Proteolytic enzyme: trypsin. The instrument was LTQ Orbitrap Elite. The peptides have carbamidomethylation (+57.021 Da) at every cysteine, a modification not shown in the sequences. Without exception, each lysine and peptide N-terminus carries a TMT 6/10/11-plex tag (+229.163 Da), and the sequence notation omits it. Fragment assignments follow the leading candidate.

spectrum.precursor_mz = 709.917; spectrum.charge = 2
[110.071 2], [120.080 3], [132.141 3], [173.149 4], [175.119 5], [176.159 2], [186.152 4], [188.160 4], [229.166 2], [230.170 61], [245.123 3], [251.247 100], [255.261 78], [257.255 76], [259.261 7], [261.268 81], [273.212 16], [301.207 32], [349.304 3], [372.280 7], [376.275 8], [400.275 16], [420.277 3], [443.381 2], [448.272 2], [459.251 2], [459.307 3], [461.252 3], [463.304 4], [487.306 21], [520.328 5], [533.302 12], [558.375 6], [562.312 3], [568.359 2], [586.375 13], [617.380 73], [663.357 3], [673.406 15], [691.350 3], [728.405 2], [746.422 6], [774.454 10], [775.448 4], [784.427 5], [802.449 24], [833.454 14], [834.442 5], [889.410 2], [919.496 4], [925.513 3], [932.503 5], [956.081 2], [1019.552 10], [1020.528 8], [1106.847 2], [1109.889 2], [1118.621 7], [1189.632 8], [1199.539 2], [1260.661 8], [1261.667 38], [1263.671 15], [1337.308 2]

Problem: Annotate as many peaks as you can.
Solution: {"y1": 376.275, "y2": 463.304, "y3": 520.328, "y4": 617.380, "y5": 746.422, "y6": 833.454, "y8": 1019.552, "y9": 1118.621, "b1": 301.207, "b2": 400.275, "b3": 487.306, "b4": 586.375, "b5": 673.406, "b6": 802.449, "y5-H2O": 728.405, "b4-H2O": 568.359, "a1": 273.212, "a2": 372.280, "a3": 459.307, "a6": 774.454, "whole tag": 230.170}

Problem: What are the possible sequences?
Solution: AVSVSEPGSK, probability 99%